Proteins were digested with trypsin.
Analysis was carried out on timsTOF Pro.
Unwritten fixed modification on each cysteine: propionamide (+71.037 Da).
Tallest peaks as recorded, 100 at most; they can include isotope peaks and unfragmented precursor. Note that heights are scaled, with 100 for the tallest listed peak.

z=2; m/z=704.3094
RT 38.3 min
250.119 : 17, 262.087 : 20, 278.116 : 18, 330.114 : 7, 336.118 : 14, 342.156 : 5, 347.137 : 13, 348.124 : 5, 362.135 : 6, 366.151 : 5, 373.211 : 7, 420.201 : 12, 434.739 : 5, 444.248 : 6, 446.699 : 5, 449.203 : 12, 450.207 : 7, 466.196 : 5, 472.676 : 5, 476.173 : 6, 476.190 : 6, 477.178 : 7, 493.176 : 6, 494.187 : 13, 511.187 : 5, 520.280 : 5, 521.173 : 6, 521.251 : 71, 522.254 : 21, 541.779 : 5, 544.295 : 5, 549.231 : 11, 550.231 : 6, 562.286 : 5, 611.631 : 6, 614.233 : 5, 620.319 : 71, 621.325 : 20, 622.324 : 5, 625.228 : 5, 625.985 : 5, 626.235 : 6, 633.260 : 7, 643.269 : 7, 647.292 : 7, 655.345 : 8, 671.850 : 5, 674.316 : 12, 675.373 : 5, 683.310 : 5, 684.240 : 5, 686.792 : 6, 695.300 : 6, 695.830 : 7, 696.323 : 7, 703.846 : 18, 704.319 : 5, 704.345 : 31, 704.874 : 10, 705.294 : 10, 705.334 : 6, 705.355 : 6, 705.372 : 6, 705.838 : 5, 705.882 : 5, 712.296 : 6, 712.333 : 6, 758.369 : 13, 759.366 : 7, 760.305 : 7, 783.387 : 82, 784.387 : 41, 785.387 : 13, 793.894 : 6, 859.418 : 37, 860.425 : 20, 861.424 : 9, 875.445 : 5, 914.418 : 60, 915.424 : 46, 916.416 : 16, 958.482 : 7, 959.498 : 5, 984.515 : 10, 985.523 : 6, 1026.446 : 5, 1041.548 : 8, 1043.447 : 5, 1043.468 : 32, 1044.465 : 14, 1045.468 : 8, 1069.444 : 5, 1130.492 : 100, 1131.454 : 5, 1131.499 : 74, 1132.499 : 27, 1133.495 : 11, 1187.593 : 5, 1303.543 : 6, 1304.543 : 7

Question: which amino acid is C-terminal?
R, that is, arginine.

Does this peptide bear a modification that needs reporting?
No, none to report.

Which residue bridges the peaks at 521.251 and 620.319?
The distance between the peaks is 99.068, which fits the residue mass of valine (V), 99.068.

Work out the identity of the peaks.
420.201	y3
521.251	y4
620.319	y5
783.387	y6
914.418	y7
1043.468	y8
1130.492	y9
647.292	y10²⁺
278.116	b2
494.187	b4
625.228	b5
449.203	y7-NH3²⁺
1026.446	y8-NH3
347.137	b3-H2O
348.124	b3-NH3
476.173	b4-H2O
250.119	a2
466.196	a4
695.300	precursor-H2O²⁺
511.187	internal YSEM
522.254	y4+i
621.325	y5+i
622.324	y5+2i
784.387	y6+i
785.387	y6+2i
915.424	y7+i
1044.465	y8+i
1045.468	y8+2i
1131.499	y9+i
1132.499	y9+2i
1133.495	y9+3i

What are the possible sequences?
NYSEMYVTCAR (99%)

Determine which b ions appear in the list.
b2, b4 and b5.

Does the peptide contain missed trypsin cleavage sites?
Missed cleavages: none.

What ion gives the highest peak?
The identity of the m/z 1130.492 peak is y9: the last 9 residues (SEMYVTCAR), charge 1+.